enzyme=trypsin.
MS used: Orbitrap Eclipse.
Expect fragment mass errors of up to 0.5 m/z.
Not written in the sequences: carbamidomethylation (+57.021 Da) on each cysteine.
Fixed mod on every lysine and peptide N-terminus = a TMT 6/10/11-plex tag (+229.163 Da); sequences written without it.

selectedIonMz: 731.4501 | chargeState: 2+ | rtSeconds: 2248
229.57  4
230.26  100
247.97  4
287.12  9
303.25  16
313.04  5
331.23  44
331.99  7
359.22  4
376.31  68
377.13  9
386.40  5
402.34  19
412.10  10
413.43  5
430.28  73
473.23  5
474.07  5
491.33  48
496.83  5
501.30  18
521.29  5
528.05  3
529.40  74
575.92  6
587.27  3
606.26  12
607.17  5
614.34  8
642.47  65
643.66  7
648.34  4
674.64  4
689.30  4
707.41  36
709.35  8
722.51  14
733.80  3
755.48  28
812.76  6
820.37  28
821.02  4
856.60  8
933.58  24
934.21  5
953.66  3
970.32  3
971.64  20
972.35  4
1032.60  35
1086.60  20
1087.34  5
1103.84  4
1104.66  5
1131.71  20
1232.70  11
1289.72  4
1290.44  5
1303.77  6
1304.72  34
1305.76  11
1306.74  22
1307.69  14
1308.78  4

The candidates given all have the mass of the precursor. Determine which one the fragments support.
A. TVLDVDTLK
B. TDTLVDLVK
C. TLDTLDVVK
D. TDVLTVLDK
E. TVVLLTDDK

E

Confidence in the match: 99%
Identified fragments: b3 (529.40), b2 (430.28), y1 (376.31), b4 (642.47), y2 (491.33), b1 (331.23), y4 (707.41), y7 (1032.60), y5 (820.37), b5 (755.48), y6 (933.58), b7 (971.64), b8 (1086.60), y8 (1131.71), a2 (402.34), a3 (501.30), a1 (303.25), p-H2O++ (722.51), y3 (606.26), y1 isotope (377.13), b6 (856.60), b4 isotope (643.66), y3 isotope (607.17), y2-H2O (473.23), y1-NH3 (359.22), y4-H2O (689.30), b7-H2O (953.66)